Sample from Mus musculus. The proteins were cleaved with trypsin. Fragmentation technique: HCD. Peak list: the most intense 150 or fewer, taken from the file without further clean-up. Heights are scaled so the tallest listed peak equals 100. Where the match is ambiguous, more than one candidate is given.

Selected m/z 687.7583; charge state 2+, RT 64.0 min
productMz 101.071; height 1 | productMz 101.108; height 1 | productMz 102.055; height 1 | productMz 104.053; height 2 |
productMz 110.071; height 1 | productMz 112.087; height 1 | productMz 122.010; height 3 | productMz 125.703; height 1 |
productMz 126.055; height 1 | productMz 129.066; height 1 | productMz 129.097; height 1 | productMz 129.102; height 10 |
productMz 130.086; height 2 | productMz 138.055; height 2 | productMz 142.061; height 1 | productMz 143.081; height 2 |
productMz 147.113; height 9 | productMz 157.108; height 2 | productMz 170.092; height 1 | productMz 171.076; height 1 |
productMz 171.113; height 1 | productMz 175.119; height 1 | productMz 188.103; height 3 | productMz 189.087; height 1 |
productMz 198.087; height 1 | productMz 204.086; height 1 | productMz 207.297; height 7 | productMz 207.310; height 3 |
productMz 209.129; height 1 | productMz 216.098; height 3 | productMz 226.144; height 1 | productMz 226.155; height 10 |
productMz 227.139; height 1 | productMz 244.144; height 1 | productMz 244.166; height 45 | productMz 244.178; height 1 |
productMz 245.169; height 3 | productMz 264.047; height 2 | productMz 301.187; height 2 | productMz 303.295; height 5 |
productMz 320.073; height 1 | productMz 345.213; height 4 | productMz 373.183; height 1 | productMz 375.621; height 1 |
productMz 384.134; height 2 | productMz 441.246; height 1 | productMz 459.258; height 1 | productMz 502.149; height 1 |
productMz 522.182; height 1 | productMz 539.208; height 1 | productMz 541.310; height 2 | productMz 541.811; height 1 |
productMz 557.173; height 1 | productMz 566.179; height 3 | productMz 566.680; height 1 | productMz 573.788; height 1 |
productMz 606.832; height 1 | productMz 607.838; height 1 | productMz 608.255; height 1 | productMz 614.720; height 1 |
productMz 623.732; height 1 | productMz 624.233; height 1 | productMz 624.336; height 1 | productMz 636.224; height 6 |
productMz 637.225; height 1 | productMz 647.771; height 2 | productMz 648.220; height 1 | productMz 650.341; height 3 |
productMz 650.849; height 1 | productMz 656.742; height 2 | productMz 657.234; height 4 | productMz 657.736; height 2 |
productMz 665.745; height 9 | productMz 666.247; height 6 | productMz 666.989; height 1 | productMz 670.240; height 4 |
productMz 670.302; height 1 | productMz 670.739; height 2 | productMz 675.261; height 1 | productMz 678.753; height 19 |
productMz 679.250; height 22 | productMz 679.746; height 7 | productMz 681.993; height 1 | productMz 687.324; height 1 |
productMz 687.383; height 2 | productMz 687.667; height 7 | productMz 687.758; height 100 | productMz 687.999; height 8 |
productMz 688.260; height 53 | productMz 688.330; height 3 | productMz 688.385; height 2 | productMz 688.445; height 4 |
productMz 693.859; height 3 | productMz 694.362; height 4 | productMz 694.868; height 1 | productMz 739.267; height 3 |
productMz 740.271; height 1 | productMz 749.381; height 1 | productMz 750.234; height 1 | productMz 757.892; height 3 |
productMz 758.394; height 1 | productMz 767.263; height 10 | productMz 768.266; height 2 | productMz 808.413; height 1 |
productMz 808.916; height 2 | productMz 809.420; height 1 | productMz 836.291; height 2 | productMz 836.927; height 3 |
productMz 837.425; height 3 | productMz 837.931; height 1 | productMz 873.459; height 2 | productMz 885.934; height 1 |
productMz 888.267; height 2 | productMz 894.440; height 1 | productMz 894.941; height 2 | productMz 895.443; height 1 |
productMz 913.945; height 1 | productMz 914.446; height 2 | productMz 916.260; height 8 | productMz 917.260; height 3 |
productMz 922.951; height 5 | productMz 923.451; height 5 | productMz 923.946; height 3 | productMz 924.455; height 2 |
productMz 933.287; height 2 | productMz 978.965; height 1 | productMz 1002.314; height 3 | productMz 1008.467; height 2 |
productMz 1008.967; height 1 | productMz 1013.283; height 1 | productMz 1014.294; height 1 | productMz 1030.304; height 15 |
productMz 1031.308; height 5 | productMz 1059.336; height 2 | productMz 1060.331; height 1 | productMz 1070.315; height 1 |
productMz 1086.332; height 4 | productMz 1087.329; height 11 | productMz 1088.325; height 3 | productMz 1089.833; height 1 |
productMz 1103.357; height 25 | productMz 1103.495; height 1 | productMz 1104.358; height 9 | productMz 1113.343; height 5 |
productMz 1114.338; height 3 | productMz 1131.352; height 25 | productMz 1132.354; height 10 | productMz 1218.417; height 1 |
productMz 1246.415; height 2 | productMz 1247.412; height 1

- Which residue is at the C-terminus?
  Lysine, K.

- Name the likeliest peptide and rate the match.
  RSEC(+45.99)NMC(+45.99)NTPK, probability 99%

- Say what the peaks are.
  precursor²⁺ at 687.758 | precursor²⁺ M+1 at 688.260 | y2 at 244.166 | b9 at 1131.352 | a9 at 1103.357 | precursor-NH3²⁺ at 679.250 | precursor-H2O²⁺ at 678.753 | b8 at 1030.304 | y2-H2O at 226.155 | b9 M+1 at 1132.354 | y1-H2O at 129.102 | b6 at 767.263 | y1 at 147.113 | a9 M+1 at 1104.358 | b7 at 916.260 | precursor-NH3²⁺ M+1 at 679.746 | b5 at 636.224 | b9-H2O at 1113.343 | b8 M+1 at 1031.308 | y3 at 345.213 | a8 at 1002.314 | NT internal at 216.098 | a6 at 739.267 | y2 M+1 at 245.169 | NT-CO internal at 188.103 | b9²⁺ at 566.179 | b9-H2O M+1 at 1114.338 | b7 M+1 at 917.260 | b6 M+1 at 768.266 | a7 at 888.267 | b6²⁺ at 384.134 | y1-NH3 at 130.086 | Imm-M at 104.053 | C(+45.99)N internal at 264.047 | b8-NH3 at 1013.283 | b9-H2O²⁺ at 557.173 | Imm-K at 101.108 | b3 at 373.183 | b9²⁺ M+1 at 566.680 | NT-H2O internal at 198.087 | b5 M+1 at 637.225 | y2-NH3 at 227.139 | y10 at 1218.417 | y5 at 608.255 | y4-H2O at 441.246 | Imm-E at 102.055 | Imm-R-NH3 at 112.087 | a6 M+1 at 740.271 | b4 at 522.182 | b6-NH3²⁺ at 375.621 | y4 at 459.258 | b8-NH3 M+1 at 1014.294 | b6-NH3 at 750.234

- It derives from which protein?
  Zinc finger Ran-binding domain-containing protein 2 (Zranb2, Q9R020), residues 82 to 92.

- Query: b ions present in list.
  b3, b4, b5, b6, b7, b8 and b9.